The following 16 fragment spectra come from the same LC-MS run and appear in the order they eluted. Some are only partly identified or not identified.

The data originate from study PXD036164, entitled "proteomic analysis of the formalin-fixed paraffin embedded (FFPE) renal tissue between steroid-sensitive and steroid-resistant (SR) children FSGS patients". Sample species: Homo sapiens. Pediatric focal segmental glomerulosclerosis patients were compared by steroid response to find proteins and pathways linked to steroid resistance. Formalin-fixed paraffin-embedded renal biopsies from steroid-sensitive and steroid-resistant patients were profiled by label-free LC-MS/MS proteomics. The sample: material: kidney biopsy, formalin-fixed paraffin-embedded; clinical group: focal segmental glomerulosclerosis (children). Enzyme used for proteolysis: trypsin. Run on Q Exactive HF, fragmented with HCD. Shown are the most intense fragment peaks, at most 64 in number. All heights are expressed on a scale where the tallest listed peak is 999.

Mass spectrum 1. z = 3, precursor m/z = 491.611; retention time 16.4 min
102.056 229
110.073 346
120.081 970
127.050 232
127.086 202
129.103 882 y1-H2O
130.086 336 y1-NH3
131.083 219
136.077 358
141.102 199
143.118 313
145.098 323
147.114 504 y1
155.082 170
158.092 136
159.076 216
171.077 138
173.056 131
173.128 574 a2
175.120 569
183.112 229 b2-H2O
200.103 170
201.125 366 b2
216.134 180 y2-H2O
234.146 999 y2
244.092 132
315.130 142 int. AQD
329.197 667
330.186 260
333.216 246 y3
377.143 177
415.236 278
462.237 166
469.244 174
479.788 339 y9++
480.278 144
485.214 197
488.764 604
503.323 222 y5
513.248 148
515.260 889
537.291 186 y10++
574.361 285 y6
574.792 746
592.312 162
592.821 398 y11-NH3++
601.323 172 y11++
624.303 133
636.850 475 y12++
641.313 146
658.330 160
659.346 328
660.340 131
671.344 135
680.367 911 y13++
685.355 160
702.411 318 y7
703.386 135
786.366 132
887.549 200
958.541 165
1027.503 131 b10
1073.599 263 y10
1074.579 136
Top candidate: ISAQDAK[+57.0215]QAGLVSK
Certainty: 70%

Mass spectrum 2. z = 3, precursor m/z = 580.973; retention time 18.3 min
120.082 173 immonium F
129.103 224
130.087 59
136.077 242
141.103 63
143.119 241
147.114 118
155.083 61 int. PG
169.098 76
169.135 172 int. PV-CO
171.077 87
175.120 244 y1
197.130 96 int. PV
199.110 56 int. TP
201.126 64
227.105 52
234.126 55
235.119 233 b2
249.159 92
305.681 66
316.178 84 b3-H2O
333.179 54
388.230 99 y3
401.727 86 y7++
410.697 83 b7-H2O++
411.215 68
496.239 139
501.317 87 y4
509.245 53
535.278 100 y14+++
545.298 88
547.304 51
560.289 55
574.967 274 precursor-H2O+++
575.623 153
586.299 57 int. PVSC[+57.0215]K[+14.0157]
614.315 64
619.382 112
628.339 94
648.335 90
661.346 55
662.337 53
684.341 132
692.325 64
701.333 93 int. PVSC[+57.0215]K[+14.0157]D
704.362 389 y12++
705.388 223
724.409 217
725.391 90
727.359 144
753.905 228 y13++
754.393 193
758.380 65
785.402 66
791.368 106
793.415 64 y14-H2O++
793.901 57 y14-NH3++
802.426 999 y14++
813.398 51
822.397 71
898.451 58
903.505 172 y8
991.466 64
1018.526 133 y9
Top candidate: HPVSC[+57.0215]K[+14.0157]DTPGFIVNR
Certainty: 85%
Modified residues: carbamidomethylation on C5 and methylation on K6; Chemical formula: C76H121N23O22S; Share of listed intensity explained: 50%; Order taken from the database: S4-K6, P9-F11, V13-N14

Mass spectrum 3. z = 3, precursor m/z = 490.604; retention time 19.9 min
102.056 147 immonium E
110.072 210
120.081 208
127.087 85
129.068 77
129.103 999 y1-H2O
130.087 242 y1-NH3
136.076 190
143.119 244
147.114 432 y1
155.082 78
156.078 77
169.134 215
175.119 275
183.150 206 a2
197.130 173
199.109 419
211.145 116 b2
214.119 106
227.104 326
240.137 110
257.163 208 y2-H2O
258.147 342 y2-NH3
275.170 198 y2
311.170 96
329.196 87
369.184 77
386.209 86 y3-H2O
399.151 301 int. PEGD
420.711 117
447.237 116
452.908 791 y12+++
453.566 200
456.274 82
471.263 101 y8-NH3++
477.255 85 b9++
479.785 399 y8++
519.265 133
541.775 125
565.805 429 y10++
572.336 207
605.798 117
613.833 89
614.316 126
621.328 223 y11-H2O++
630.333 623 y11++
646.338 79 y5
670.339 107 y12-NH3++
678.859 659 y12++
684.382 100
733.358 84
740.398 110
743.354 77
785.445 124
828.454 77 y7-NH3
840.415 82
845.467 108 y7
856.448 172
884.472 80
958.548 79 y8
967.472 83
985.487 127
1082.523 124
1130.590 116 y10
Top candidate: LPEGDLGK[+14.0157]EIEQK
Certainty: 85%
Modified residues: methylation on K8; Chemical formula: C64H108N16O23; Share of listed intensity explained: 56%; Order taken from the database: G4-D5, G7-K8, I10-E11

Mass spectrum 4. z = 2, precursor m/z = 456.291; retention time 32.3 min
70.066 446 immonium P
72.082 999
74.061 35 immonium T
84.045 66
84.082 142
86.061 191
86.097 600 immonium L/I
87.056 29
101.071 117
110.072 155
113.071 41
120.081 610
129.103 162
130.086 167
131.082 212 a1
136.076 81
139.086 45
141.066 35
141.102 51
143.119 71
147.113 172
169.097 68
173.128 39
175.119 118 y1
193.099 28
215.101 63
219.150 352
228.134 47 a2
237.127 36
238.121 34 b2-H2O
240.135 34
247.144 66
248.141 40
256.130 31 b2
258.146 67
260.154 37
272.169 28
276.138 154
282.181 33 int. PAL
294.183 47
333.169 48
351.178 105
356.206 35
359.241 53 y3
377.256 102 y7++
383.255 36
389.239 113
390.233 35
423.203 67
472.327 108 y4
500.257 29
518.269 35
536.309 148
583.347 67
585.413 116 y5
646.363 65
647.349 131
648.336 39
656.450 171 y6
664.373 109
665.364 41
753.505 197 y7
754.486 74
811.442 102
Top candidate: [+57.0215]-TPALIALR
Certainty: 75%

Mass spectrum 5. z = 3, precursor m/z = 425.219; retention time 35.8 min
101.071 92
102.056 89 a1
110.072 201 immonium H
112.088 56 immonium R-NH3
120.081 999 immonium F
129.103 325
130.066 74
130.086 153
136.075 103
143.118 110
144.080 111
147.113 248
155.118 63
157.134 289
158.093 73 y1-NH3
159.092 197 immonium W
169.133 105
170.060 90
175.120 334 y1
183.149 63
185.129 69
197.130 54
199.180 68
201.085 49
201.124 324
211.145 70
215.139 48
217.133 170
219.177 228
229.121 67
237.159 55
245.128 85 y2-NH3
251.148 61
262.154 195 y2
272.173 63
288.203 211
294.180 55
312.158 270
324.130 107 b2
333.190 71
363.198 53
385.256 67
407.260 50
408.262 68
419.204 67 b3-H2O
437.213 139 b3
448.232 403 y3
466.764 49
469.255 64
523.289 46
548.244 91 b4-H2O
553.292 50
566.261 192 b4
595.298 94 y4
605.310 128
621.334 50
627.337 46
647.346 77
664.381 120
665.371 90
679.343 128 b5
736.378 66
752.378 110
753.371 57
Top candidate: EH[+57.0215]LELFWSR
Certainty: 50%
Other possibilities: [+57.0215]-EHLELFWSR (prob. 20%); E[+57.0215]HLELFWSR (prob. 5%)

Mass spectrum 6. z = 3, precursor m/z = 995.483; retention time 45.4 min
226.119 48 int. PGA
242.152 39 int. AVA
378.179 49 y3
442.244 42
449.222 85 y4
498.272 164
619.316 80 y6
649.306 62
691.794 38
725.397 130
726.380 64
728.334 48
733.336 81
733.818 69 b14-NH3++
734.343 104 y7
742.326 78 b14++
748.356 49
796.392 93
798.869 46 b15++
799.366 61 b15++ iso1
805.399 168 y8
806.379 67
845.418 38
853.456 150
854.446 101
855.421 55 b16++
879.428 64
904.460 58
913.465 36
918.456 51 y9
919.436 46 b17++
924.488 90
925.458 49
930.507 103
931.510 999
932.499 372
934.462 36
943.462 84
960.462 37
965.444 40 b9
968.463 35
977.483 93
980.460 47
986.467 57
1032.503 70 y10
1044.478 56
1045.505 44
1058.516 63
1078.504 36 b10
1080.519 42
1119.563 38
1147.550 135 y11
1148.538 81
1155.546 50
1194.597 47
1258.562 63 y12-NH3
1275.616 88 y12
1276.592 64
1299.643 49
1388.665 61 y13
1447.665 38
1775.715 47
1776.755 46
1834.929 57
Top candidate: TPGAVNAC[+57.0215]H[+57.0215]LSC[+57.0215]SALLQDNIADAVAC[+57.0215]AK
Certainty: 20%
Other possibilities: [+57.0215]-TPGAVNAC[+57.0215]HLSC[+57.0215]SALLQDNIADAVAC[+57.0215]AK (prob. 15%)

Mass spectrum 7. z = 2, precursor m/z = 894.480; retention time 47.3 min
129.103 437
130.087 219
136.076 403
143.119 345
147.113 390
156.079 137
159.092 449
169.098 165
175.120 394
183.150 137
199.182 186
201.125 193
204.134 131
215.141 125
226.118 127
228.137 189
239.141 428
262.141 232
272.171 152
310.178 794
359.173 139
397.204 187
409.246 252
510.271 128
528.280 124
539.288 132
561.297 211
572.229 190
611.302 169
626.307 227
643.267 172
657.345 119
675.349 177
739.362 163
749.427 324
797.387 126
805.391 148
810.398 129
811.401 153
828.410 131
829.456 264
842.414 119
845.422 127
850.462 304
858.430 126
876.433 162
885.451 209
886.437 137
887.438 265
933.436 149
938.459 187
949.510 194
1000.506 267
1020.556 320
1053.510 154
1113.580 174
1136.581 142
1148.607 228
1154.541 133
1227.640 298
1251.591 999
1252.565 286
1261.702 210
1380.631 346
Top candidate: no confident match

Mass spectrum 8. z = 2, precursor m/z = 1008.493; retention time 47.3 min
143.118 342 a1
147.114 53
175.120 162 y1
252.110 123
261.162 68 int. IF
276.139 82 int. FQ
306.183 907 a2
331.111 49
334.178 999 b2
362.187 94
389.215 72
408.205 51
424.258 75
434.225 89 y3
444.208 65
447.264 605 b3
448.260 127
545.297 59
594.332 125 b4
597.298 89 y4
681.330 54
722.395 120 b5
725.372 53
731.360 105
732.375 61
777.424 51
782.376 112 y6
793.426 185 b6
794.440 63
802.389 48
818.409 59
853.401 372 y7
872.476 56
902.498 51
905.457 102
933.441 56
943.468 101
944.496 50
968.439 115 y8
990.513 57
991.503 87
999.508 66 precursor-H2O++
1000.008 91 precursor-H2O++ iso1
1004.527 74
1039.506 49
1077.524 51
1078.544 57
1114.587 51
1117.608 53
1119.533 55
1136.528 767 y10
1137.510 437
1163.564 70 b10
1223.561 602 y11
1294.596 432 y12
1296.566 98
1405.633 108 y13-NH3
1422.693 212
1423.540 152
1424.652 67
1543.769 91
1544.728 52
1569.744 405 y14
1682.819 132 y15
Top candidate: [+57.0215]-LYIFQASPADAGQYVC[+57.0215]R
Certainty: 70%

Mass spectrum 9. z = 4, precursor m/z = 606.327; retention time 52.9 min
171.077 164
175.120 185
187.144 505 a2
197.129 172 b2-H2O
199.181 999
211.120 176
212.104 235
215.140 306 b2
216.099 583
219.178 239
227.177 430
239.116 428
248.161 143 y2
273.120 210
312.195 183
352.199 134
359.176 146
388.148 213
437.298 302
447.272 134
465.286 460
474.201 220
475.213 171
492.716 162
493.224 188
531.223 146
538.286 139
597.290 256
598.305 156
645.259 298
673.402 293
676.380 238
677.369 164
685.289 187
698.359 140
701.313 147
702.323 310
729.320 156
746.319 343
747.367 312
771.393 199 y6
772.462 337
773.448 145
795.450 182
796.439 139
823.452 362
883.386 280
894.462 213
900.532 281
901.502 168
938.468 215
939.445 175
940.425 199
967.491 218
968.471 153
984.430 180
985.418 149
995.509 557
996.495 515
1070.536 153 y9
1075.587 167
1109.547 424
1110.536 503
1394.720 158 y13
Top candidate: LTLYDIAHTPGVAADLSH[+57.0215]IETK
Certainty: 35%
Other possibilities: LTLYDIAHTPGVAADLSHIE[+57.0215]TK (prob. 5%)

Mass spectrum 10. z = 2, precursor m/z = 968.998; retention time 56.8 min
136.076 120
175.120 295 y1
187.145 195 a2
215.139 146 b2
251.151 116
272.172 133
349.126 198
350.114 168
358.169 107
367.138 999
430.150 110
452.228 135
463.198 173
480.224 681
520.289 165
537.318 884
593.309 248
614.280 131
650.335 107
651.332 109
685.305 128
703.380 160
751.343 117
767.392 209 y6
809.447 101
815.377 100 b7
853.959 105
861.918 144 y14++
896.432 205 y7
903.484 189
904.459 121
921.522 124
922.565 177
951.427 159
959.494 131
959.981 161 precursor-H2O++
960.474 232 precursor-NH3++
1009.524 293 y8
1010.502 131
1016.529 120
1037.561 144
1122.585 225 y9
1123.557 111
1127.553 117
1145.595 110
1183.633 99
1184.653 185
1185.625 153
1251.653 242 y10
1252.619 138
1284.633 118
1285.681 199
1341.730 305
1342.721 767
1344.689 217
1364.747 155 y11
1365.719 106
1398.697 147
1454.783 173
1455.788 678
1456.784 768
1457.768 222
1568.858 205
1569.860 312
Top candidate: TLNDELEIIEGMK[+14.0157]FDR
Certainty: 65%
Other possibilities: TLNDELEIIEGMKFD[+14.0157]R (prob. 20%)

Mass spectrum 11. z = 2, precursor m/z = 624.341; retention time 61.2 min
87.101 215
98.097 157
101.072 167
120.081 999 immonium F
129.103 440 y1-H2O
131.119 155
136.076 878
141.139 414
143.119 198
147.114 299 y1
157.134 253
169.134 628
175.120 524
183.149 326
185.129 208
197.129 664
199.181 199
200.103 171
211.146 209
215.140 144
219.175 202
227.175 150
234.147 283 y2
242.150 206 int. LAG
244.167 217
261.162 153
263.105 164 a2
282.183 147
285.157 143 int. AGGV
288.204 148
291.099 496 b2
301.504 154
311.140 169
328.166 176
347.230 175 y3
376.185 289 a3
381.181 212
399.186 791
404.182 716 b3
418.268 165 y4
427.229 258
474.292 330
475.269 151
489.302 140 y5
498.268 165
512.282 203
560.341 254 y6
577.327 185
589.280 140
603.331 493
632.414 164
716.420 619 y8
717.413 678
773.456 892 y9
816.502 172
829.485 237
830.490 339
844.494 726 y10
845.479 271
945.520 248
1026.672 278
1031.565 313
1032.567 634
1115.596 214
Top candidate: [+27.9949]-DFLAGGVAAAISK
Certainty: 85%
Modified residues: formylation on the N-terminus; Chemical formula: C56H90N14O18; Share of listed intensity explained: 34%; Order taken from the database: D1-F2, G6-V7

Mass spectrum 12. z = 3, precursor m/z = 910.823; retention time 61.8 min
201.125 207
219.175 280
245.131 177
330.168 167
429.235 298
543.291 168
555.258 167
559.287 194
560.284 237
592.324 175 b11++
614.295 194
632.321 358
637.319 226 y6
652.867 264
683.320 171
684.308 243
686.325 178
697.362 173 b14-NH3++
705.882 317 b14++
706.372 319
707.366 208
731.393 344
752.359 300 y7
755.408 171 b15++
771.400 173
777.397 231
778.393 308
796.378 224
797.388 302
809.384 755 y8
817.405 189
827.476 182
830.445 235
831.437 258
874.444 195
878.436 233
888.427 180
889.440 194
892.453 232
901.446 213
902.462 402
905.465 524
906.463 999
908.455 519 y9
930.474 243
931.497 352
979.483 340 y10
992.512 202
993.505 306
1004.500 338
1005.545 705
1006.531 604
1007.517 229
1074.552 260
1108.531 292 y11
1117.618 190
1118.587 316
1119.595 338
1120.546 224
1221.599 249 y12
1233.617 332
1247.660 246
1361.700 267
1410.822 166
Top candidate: K[+14.0157]PLLPYTPGSDVAGVIEAVGDNASAFK
Certainty: 25%
Other possibilities: KPLLPYTPGSD[+14.0157]VAGVIEAVGDNASAFK (prob. 5%)

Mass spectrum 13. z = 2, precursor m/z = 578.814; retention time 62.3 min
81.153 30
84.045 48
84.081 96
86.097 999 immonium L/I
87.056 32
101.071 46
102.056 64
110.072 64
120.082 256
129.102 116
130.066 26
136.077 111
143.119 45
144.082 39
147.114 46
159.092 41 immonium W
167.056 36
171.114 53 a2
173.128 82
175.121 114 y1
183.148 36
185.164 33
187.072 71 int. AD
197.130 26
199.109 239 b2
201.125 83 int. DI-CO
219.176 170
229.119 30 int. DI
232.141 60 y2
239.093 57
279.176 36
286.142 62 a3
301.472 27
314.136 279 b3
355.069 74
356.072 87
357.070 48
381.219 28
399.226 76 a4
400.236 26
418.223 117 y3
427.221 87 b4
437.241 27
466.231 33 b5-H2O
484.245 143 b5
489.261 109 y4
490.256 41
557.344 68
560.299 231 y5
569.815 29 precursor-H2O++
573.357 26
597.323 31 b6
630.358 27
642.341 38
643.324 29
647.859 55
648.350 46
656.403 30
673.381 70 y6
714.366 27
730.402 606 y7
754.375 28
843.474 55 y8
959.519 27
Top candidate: [+27.9949]-VADIGLAAWGR
Certainty: 90%
Modified residues: formylation on the N-terminus; Chemical formula: C52H81N15O15; Share of listed intensity explained: 62%; Order taken from the database: V1-A2

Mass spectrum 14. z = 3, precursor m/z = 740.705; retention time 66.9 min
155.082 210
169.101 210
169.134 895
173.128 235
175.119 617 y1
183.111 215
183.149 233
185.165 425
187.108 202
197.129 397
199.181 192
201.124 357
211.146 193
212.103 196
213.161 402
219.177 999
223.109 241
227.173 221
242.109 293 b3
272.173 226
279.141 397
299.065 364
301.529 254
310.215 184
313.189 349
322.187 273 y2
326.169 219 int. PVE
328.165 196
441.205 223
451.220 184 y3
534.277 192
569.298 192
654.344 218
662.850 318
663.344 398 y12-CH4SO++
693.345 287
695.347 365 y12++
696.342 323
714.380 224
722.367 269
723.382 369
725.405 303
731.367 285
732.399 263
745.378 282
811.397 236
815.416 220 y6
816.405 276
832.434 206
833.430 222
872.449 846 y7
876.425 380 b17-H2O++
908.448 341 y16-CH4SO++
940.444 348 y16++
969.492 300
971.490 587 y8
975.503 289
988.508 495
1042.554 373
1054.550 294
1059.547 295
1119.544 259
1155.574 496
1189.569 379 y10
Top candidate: SGPVEDFVSLAM[+15.9949]VGGH[+57.0215]LEFR
Certainty: 35%

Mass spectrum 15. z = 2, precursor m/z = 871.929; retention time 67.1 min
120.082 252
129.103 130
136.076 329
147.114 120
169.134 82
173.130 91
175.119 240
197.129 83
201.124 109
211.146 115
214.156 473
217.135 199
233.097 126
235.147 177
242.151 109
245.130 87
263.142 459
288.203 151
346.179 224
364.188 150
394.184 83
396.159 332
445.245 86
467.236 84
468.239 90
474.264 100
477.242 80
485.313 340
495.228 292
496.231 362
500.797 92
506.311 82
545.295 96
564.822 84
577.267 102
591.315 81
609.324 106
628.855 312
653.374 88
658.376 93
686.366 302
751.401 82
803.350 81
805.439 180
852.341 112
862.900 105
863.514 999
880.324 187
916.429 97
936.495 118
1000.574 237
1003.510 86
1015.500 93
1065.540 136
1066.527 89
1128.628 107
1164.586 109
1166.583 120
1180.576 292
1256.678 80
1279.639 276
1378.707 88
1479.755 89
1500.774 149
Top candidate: unidentified

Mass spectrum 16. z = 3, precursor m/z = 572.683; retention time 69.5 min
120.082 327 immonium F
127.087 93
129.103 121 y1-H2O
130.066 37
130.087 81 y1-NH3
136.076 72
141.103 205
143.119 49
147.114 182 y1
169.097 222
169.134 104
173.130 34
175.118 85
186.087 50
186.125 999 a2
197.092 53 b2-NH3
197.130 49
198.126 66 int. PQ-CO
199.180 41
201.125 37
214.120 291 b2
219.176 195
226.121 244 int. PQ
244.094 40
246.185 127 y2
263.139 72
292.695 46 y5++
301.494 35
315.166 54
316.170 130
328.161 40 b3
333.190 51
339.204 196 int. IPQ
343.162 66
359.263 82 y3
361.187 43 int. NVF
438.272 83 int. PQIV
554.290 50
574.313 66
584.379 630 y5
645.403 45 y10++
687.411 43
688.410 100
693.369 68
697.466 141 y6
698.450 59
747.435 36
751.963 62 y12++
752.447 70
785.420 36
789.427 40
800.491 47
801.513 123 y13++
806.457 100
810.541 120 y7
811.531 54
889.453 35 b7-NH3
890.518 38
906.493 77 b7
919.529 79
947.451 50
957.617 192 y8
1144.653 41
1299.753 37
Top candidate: NVNVFK[+57.0215]FIIPQIVK
Certainty: 75%